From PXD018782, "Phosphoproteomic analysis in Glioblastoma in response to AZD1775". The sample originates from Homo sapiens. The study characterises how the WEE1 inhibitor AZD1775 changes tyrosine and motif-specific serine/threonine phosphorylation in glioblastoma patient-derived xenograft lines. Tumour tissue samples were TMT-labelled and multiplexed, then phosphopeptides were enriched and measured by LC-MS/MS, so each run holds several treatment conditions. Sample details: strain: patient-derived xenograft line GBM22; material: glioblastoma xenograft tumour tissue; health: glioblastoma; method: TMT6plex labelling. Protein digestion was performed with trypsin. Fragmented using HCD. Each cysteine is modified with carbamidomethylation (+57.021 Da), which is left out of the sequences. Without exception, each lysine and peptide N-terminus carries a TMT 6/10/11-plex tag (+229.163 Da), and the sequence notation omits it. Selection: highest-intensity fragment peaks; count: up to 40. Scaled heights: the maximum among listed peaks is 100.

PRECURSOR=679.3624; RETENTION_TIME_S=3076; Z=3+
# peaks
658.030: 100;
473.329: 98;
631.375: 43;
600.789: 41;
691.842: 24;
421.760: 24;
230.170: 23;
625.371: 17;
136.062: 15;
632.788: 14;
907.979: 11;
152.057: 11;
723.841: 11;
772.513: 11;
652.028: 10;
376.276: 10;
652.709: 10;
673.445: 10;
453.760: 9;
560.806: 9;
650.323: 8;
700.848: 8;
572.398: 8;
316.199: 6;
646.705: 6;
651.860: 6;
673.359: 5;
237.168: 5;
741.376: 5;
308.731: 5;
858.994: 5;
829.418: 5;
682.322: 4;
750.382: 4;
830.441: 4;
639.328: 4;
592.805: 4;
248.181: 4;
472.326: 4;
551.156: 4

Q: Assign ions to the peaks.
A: {"prec-CH4SO^3": 658.030, "y_2": 473.329, "whole tag": 230.170, "b_6^2": 632.788, "b_8-H2O^2": 723.841, "y_5": 772.513, "y_1": 376.276, "y_4": 673.445, "b_4^2": 453.760, "y_3": 572.398, "prec-H3PO4^3": 646.705, "prec-H2O^3": 673.359, "y_2^2": 237.168, "b_7^2": 682.322, "y_10^2": 830.441}

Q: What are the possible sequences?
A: M[Oxidation]KGDY[Phospho]DVTVPK
Confidence in the match: secure
Alternative assignments: none

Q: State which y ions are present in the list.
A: y1, y2, y3, y4, y5 and y10.

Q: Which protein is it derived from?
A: Neuroblast differentiation-associated protein AHNAK (AHNAK, Q09666), residues 1465 to 1475.

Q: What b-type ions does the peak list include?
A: b4, b6 and b7.